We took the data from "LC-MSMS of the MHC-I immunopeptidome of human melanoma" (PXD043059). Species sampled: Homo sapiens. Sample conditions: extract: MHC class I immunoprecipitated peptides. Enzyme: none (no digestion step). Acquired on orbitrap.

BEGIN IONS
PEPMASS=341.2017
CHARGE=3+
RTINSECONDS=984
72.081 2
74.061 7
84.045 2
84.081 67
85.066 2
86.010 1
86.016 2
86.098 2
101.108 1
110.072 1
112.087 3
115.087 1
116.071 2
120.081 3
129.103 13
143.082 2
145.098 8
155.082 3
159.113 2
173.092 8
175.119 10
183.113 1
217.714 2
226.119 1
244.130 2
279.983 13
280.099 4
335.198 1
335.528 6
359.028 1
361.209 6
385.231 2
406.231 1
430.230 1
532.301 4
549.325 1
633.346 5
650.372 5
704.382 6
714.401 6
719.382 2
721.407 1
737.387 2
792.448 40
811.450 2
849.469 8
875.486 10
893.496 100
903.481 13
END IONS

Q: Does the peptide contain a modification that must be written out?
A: No.

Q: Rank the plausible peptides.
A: {"KTAATFARR": "99%"}

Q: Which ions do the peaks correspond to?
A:
175.119  y1
549.325  y4
650.372  y5
721.407  y6
361.209  y6^2
792.448  y7
893.496  y8
385.231  y3-NH3
532.301  y4-NH3
633.346  y5-NH3
704.382  y6-NH3
875.486  y8-H2O
101.108  a1
335.198  prec-H2O^3
335.528  prec-NH3^3
115.087  int(AA-CO)
143.082  int(AA)
145.098  int(TA-CO)
155.082  int(TA-H2O)
173.092  int(TA)
226.119  int(TAA-H2O)
244.130  int(TAA)
74.061  imm. T
84.081  imm. K-NH3
112.087  imm. R-NH3
120.081  imm. F

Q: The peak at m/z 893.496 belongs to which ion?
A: m/z 893.496: y8, the last 8 residues (TAATFARR), charge 1+.